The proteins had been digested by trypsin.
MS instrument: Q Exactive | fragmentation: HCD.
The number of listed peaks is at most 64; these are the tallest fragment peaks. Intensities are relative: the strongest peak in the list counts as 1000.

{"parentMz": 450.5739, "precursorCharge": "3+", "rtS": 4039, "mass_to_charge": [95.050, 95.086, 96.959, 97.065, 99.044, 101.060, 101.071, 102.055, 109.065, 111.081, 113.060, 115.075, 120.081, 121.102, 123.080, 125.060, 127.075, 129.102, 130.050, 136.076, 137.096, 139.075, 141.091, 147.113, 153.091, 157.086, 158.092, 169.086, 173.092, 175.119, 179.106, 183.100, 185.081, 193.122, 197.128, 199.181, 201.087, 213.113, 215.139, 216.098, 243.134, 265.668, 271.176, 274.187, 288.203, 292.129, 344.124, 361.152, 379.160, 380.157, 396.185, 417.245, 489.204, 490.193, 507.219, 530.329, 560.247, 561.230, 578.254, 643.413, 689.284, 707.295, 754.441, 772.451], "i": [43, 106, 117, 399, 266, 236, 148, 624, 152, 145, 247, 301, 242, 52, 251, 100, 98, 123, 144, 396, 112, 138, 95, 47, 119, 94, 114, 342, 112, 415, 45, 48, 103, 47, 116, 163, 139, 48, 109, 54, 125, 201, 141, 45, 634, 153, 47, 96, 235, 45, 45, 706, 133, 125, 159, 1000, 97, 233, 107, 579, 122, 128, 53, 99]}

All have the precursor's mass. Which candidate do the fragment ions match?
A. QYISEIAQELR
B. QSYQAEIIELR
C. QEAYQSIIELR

B, namely QSYQAEIIELR.

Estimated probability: 99%
Peak assignments: 101.071: a_1, 102.055: Imm-E, 136.076: Imm-Y, 158.092: y_1-NH3, 173.092: int. AE-CO, 175.119: y_1, 201.087: int. AE, 215.139: int. EI-CO, 216.098: b_2, 243.134: int. EI, 265.668: y_4^2, 271.176: y_2-NH3, 288.203: y_2, 292.129: int. YQ, 361.152: b_3-H2O, 379.160: b_3, 417.245: y_3, 489.204: b_4-H2O, 490.193: b_4-NH3, 507.219: b_4, 530.329: y_4, 560.247: b_5-H2O, 561.230: b_5-NH3, 578.254: b_5, 643.413: y_5, 689.284: b_6-H2O, 707.295: b_6, 754.441: y_6-H2O, 772.451: y_6